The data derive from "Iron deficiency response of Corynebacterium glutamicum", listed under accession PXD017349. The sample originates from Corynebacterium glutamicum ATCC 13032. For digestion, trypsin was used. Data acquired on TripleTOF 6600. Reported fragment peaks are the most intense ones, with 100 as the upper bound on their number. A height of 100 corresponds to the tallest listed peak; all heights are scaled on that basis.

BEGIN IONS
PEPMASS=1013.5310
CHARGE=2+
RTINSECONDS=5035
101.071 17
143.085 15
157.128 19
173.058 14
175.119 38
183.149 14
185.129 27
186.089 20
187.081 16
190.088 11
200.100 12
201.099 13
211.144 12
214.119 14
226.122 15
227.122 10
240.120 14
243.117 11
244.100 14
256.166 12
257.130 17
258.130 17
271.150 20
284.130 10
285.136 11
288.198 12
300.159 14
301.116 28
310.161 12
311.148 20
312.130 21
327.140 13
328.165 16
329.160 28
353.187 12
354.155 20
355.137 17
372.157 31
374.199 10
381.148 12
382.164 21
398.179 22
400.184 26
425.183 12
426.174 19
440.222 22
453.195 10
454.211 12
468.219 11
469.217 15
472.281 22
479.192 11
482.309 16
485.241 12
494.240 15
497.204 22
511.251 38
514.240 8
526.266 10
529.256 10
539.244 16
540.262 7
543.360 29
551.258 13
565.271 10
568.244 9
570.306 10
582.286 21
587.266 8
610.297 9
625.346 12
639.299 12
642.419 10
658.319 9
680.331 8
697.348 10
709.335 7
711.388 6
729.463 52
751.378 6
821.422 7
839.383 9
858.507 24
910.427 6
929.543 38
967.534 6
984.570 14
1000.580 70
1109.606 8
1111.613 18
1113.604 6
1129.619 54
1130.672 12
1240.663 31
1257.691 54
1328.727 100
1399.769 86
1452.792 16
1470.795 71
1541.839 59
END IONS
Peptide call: LADGQAAAAQEAAESVAAILR
Reliability: high, 99%
Backbone bonds with an ion: 16 of 20 | Protein match: Universal stress protein UspA and related nucleotide-binding proteins (Cgl1407, Q8NQM7) | Taxon: Corynebacterium glutamicum | Precursor neutral mass: 2025.047 Da | Order not shown by the fragments: L1-A2, G4-Q5, A17-I19
Labelled peaks: 101.071 [Q immonium], 173.058 [internal-DG], 175.119 [y_1+], 185.129 [b_2+], 186.089 [internal-GQ], 214.119 [internal-AAA], 256.166 [internal-AAI], 288.198 [y_2+], 300.159 [b_3+], 301.116 [internal-DGQ], 400.184 [internal-AAQE], 485.241 [b_5+], 539.244 [b_6-NH3+], 543.360 [y_5+], 642.419 [y_6+], 680.331 [b_8-H2O+], 729.463 [y_7+], 751.378 [b_9-H2O+], 858.507 [y_8+], 929.543 [y_9+], 1000.580 [y_10+], 1111.613 [y_11-H2O+], 1129.619 [y_11+], 1240.663 [y_12-NH3+], 1257.691 [y_12+], 1328.727 [y_13+], 1399.769 [y_14+], 1452.792 [y_15-H2O+], 1470.795 [y_15+], 1541.839 [y_16+]